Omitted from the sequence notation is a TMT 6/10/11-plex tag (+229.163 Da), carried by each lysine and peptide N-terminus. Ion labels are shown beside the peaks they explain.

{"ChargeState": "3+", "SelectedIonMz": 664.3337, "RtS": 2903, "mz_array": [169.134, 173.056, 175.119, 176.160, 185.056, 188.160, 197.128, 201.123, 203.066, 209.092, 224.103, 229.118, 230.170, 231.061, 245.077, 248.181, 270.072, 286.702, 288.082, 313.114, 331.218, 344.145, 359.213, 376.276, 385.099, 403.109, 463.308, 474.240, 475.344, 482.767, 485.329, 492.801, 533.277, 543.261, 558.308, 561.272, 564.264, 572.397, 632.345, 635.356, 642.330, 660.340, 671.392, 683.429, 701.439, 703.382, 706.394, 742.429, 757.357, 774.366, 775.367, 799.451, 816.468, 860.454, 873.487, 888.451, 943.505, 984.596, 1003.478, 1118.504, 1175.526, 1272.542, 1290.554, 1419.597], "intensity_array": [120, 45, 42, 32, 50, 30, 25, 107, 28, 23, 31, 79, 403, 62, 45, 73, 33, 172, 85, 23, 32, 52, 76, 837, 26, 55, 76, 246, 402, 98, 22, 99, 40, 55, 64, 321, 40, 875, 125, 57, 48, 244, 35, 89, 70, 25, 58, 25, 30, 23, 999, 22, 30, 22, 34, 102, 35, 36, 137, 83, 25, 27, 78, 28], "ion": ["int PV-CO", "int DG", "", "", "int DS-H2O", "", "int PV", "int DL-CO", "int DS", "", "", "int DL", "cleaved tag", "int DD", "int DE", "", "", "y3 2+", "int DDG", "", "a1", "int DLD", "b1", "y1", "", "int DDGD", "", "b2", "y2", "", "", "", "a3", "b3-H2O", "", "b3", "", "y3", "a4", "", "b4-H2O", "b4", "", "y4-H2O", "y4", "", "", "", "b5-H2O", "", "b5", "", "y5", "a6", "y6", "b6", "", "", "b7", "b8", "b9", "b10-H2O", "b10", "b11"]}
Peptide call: EDSVDLDDGDEPVK 0.99
Modifications: only the fixed ones
Intensity explained: 86%
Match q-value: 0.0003
Protein match: Stretchin-Mlck, isoform R (Strn-Mlck, A1ZA73)
Residues: 211-224
Species: Drosophila melanogaster
Residues the ladder does not order: none

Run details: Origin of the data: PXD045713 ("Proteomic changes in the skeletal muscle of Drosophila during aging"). Sample species: Drosophila melanogaster. Digestion enzyme: trypsin. Instrument: Orbitrap Fusion; fragmentation: HCD.